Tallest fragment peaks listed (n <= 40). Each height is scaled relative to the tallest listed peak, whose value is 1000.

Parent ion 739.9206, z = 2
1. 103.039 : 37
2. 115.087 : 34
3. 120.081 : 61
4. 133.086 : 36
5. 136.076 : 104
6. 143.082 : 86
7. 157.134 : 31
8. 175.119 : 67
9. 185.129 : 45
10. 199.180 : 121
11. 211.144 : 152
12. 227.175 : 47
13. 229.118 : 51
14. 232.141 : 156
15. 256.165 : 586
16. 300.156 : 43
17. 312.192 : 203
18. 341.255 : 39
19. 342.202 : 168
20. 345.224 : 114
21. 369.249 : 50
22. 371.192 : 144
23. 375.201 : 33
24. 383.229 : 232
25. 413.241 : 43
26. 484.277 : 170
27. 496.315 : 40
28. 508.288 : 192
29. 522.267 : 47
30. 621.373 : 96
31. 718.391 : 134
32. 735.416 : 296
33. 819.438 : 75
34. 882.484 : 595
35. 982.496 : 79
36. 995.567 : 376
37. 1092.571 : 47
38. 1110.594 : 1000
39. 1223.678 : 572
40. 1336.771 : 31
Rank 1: AAIIDLFNLYLGR
How sure: 99%
Calculated mass: 1477.8293 Da
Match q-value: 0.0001
Observed mass: 1477.827 Da
Peak annotations: a2 (115.087); imm. F (120.081); imm. Y (136.076); b2 (143.082); internal AI-CO (157.134); y1 (175.119); internal AI (185.129); internal II-CO (199.180); internal II (227.175); internal ID (229.118); y2 (232.141); b3 (256.165); a4 (341.255); internal IID (342.202); y3 (345.224); b4 (369.249); internal LFN (375.201); internal AIID (413.241); b5 (484.277); y4 (508.288); y5 (621.373); y6-NH3 (718.391); y6 (735.416); y7 (882.484); y8 (995.567); y9 (1110.594); y10 (1223.678); y11 (1336.771)

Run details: Source organism: Arabidopsis thaliana. Peptides were produced with trypsin as the protease. Measurements were performed with Q Exactive HF as the instrument. The peak lists were processed by MaxQuant, which moves fragments of known charge to their 1+ m/z.